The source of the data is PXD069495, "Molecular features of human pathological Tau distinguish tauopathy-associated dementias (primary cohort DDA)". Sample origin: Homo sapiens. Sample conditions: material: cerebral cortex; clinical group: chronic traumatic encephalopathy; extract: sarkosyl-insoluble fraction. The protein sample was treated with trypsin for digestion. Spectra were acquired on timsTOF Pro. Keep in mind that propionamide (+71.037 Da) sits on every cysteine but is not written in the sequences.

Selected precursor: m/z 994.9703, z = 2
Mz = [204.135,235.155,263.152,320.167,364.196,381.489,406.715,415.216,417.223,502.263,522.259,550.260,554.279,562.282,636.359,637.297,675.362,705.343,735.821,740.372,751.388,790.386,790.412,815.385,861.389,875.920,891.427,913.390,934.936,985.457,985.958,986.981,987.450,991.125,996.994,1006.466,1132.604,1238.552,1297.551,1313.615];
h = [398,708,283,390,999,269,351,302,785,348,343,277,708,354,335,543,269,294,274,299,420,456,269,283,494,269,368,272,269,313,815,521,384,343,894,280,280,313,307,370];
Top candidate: PGLYACGEAACASVHGANR
Est. probability: 85%
Share of listed intensity explained: 29%; Cleavages seen: 7 of 18; Protein's organism: Homo sapiens; Measured neutral mass: 1987.926 Da; Order taken from the database: P1-L3, Y4-A5, G7-A10, C11-A12, S13-V14, G16-R19
Annotated peaks: precursor-H2O++ 985.96; y4+ 417.22; y5+ 554.28; y16++ 861.39; y13+ 1313.62; b5+ 502.26; y9+ 985.46; y12-H2O+ 1238.55; y7+ 740.37; y14-NH3++ 735.82